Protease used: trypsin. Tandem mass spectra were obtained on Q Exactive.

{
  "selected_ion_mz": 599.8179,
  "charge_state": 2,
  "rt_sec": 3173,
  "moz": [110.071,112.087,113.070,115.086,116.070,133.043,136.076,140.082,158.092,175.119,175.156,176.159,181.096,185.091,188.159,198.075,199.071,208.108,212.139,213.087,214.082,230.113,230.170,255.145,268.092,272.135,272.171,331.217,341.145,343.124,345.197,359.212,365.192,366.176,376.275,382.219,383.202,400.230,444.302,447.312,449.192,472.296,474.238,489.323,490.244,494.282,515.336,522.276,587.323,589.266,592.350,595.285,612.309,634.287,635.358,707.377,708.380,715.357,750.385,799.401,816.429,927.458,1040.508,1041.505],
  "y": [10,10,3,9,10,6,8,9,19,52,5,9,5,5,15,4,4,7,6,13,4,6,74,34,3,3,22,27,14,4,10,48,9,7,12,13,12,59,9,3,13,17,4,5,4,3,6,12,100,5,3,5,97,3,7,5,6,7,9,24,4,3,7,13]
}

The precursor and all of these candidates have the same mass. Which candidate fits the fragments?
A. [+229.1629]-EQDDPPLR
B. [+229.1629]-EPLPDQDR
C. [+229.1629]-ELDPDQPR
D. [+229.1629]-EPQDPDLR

C, sequence [+229.1629]-ELDPDQPR. Per candidate, the matched b and y ions number 2 for A, 2 for B, 9 for C and 2 for D.

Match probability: 0.99
Assignments: 175.119 is y1, 272.171 is y2, 400.230 is y3, 612.309 is y5, 359.212 is b1, 472.296 is b2, 587.323 is b3, 799.401 is b5, 927.458 is b6, 158.092 is y1-NH3, 255.145 is y2-NH3, 382.219 is y3-H2O, 383.202 is y3-NH3, 595.285 is y5-NH3, 331.217 is a1, 444.302 is a2, 185.091 is internal-DP-CO, 213.087 is internal-DP, 341.145 is internal-PDQ, 112.087 is immonium R-NH3, 230.170 is tag ion